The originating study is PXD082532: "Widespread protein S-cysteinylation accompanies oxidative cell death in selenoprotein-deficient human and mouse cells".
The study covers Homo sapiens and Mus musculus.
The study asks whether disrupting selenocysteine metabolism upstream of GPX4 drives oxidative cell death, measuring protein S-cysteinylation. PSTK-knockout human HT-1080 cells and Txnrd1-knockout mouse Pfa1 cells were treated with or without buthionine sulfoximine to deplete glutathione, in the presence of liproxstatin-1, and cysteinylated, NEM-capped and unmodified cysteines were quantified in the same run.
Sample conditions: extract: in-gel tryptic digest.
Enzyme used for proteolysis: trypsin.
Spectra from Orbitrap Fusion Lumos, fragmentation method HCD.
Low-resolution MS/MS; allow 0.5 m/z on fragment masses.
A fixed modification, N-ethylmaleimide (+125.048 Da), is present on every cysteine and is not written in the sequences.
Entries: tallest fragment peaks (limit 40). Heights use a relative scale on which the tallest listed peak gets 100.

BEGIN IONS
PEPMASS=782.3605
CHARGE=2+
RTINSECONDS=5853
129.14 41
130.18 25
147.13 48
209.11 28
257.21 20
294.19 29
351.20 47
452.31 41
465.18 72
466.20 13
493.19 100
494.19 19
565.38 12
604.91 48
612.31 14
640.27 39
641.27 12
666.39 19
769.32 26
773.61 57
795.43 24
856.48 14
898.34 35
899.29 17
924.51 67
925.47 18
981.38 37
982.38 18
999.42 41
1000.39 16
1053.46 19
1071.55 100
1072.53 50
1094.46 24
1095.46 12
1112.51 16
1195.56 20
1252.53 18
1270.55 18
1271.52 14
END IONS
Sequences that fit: {"EGFHFEETLTGFK + a sodium ion in place of a proton (+21.982 Da) (site open)": "very likely"}
Observed mass: 1562.706 Da
Ions assigned: 493.19: b4, 1071.55: y9, 465.18: a4, 924.51: y8, 773.61: precursor-H2O(2+), 1072.53: y9+i, 604.91: y10(2+), 147.13: y1, 351.20: y3, 452.31: y4, 129.14: y1-H2O, 999.42: b8, 640.27: b5, 981.38: b8-H2O, 898.34: b7, 294.19: y2, 209.11: b2, 769.32: b6, 1094.46: b9-H2O, 795.43: y7, 1195.56: b10-H2O, 666.39: y6, 494.19: b4+i, 1053.46: y9-H2O, 1252.53: b11-H2O, 982.38: b8-H2O+i, 925.47: y8+i, 1270.55: b11, 899.29: b7+i, 1112.51: b9, 1000.39: b8+i, 612.31: a5, 1271.52: b11+i, 565.38: y5, 1095.46: b9-H2O+i, 641.27: b5+i